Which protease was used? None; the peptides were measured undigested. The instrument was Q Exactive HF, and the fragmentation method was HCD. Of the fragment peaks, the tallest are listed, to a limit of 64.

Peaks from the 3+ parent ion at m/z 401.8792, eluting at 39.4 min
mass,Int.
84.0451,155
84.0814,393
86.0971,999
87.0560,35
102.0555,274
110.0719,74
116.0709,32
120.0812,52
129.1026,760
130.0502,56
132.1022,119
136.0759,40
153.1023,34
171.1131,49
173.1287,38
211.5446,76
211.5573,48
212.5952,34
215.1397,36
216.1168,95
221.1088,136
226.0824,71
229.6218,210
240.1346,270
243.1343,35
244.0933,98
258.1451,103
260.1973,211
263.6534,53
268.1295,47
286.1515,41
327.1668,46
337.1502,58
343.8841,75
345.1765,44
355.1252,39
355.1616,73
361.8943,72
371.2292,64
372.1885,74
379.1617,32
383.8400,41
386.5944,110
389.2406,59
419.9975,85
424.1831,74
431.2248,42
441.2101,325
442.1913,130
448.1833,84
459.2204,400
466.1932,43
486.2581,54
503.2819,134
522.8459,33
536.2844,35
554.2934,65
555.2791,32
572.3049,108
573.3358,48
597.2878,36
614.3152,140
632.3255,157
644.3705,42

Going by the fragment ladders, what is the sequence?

The neutral mass is 1202.616 Da for the 3+ precursor at m/z 401.8792.

The y-ion series, read from the C-terminus, with a start of 19.018 (water plus a proton):
y1 132.1022: +113.0844 = L/I
y2 260.1973: +128.0951 = K
y3 389.2406: +129.0433 = E
y4 503.2819: +114.0413 = N
y5 632.3255: +129.0436 = E
Difference between MH+ and the last y ion: 571.30 = residues not identified by this step

Take a proton (1.007) as the start and read the b series from the N-terminus:
b2 258.1451: +257.1378 = perhaps E + K, or R + T (order unknown)
b3 372.1885: +114.0434 = N
b4 459.2204: +87.0319 = S
b5 572.3049: +113.0845 = L/I

These singly charged ions give only part of the sequence: (257.1378 Da)NSLENEKL. L is written for L/I.

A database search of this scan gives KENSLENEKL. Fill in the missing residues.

The gap of 257.1378 is KE, calculated 257.138.
The peptide's calculated mass is 1202.614 Da.

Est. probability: 99%
Fragment assignments:
132.1022,y1
260.1973,y2
389.2406,y3
503.2819,y4
632.3255,y5
258.1451,b2
372.1885,b3
459.2204,b4
572.3049,b5
371.2292,y3-H2O
486.2581,y4-NH3
614.3152,y5-H2O
240.1346,b2-H2O
355.1616,b3-NH3
441.2101,b4-H2O
442.1913,b4-NH3
221.1088,b4-H2O^2
554.2934,b5-H2O
555.2791,b5-NH3
431.2248,a4
215.1397,int LE-CO
226.0824,int EN-H2O
243.1343,int LE
244.0933,int EN
84.0451,Imm-E-H2O
84.0814,Imm-K-NH3
86.0971,Imm-L/I
87.0560,Imm-N
102.0555,Imm-E